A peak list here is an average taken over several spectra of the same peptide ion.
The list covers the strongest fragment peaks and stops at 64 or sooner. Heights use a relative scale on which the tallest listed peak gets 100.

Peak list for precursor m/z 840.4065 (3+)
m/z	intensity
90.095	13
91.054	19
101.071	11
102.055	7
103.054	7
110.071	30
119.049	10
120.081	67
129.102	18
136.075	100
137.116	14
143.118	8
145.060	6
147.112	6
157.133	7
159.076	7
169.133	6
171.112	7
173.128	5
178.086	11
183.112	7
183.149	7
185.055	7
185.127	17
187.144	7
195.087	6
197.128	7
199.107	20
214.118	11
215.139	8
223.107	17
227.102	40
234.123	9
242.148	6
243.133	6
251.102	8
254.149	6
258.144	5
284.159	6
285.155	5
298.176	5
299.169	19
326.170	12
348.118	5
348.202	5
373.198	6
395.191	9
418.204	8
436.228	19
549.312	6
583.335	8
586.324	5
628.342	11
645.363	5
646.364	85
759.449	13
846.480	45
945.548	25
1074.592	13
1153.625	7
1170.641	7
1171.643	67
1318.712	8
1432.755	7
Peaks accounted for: b2 = 251.102; y12-NH3²⁺ = 646.364; b3-H2O = 348.118; a2 = 223.107; internal SAV = 258.144; internal SLP = 298.176; internal PEV = 326.170; internal PLH = 348.202; Imm-E = 102.055; Imm-H = 110.071; Imm-F = 120.081; Imm-Y = 136.075
Top candidate: YSDN[Deamidated]GSTLSAVN[Deamidated]FPEVSLPLHGGR
ID confidence: 40%
Next best: YSDN[Deamidated]GSTLSAVNFPEVSLPLHGGR[Deamidated] (15%); YSDNGSTLSAVN[Deamidated]FPEVSLPLHGGR[Deamidated] (5%)

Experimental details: Source organism: Escherichia coli. Fragmentation was carried out by HCD.